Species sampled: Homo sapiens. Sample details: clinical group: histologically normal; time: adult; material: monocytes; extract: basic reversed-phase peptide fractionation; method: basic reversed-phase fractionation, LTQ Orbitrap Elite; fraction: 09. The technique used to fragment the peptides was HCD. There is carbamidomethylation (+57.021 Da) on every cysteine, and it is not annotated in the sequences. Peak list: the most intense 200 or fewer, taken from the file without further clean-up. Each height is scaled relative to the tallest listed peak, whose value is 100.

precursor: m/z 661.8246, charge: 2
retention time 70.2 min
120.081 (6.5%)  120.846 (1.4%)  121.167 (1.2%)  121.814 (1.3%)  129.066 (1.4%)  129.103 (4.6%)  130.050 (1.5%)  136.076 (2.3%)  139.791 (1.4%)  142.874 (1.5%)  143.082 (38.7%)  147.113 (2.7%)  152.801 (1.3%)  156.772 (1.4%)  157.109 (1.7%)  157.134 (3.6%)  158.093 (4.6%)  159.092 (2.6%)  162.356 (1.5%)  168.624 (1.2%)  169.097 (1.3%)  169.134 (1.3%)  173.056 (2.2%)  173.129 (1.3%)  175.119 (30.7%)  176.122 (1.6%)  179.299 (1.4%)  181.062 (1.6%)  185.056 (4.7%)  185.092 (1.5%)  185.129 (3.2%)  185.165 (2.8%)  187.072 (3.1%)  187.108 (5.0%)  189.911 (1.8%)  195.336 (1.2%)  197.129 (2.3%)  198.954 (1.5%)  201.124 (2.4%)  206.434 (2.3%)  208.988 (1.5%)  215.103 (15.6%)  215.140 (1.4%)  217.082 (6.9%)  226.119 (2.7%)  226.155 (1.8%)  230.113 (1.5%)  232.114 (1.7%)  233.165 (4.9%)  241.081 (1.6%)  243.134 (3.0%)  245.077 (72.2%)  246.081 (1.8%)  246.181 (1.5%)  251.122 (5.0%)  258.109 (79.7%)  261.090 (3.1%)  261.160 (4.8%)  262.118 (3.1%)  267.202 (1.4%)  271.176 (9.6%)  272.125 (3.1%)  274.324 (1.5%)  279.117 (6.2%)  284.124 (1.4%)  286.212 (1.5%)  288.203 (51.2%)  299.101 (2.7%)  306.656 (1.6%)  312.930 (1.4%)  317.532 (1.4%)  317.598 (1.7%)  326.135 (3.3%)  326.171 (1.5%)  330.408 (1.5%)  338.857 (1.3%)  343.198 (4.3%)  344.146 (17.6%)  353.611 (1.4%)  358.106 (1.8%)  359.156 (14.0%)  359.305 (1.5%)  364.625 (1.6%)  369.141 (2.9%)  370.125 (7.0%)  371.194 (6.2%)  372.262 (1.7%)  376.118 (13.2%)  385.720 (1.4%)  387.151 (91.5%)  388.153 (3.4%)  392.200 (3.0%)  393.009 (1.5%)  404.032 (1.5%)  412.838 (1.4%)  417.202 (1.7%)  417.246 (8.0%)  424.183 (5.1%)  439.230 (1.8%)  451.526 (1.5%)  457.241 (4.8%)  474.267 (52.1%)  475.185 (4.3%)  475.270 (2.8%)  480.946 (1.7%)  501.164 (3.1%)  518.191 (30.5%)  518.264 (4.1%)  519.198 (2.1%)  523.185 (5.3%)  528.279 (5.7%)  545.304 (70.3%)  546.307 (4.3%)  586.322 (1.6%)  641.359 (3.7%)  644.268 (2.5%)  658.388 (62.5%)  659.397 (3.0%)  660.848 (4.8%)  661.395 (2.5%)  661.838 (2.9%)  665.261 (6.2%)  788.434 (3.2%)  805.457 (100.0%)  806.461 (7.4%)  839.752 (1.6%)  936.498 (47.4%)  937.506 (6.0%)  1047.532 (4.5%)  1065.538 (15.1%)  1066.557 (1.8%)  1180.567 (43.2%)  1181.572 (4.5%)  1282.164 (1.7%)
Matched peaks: 175.119 -> y1+ +R, 288.203 -> y2+ +I, 417.246 -> y3+ +E, 474.267 -> y4+ +G, 545.304 -> y5+ +A, 658.388 -> y6+ +L, 805.457 -> y7+ +F, 936.498 -> y8+ +M, 1065.538 -> y9+ +E, 1180.567 -> y10+ +D, 143.082 -> b1+ +[+43.0058]-V, 258.109 -> b2+ +D, 387.151 -> b3+ +E, 518.191 -> b4+ +M, 665.261 -> b5+ +F, 157.109 -> y1-H2O+, 158.093 -> y1-NH3+, 271.176 -> y2-NH3+, 457.241 -> y4-NH3+, 528.279 -> y5-NH3+, 641.359 -> y6-NH3+, 788.434 -> y7-NH3+, 1047.532 -> y9-H2O+, 369.141 -> b3-H2O+, 230.113 -> a2+, 359.156 -> a3+, 129.066 -> internal AG, 157.134 -> internal LA-CO, 185.129 -> internal LA, 187.072 -> internal GE, 215.140 -> internal EI-CO, 217.082 -> internal DE-CO, 233.165 -> internal FL-CO, 243.134 -> internal EI, 245.077 -> internal DE, 251.122 -> internal MF-CO, 261.090 -> internal EM, 261.160 -> internal FL, 279.117 -> internal MF, 358.106 -> internal DEM-H2O, 371.194 -> internal LAGE, 376.118 -> internal DEM, 392.200 -> internal MFL, 523.185 -> internal DEMF, 120.081 -> imm F, 176.122 -> y1+ iso1, 246.081 -> internal DE iso1, 388.153 -> b3+ iso1, 475.270 -> y4+ iso1, 519.198 -> b4+ iso1, 546.307 -> y5+ iso1, 659.397 -> y6+ iso1, 806.461 -> y7+ iso1, 937.506 -> y8+ iso1, 1181.572 -> y10+ iso1
Proposed peptide: [+43.0058]-VDEMFLAGEIR - very strong, 99%
Modified residues: carbamylation on the N-terminus | Chemical formula: C57H91N15O19S | Calculated monoisotopic mass: 1321.6336 Da | Mass error: +0.8 ppm | Source protein: AP-2 complex subunit sigma (AP2S1, P53680) | Protein's organism: Homo sapiens